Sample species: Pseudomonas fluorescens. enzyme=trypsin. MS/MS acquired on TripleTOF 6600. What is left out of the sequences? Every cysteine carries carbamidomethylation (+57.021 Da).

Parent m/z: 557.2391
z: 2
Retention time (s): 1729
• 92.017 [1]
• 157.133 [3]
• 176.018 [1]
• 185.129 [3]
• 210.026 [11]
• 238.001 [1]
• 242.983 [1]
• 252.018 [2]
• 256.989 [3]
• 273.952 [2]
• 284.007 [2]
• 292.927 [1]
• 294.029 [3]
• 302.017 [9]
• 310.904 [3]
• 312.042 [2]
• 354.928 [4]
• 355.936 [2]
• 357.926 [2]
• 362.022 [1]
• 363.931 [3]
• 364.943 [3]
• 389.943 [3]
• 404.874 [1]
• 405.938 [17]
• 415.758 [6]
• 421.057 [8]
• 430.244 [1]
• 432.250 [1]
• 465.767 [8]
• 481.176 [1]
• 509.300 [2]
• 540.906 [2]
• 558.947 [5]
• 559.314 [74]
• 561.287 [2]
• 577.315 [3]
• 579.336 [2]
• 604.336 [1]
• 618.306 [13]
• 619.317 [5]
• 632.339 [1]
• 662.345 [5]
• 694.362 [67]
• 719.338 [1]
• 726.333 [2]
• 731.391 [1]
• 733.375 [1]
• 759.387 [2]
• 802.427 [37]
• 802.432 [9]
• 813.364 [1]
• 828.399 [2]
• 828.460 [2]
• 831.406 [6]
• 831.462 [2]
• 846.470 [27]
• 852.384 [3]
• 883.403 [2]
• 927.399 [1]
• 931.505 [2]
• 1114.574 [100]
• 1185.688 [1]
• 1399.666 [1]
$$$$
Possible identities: {"DANSTEFDSK": "very likely, 90%"}
Modified residues: none
Elemental formula: C45H68N12O21
Calculated monoisotopic mass: 1112.4622 Da
Share of listed intensity explained: 1%
Bonds covered: 3 of 9
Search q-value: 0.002
Organism: Pseudomonas fluorescens
Residues whose order the peaks leave open: D1-A2, T5-K10
Identified fragments:
726.333 → y6
813.364 → y7
927.399 → y8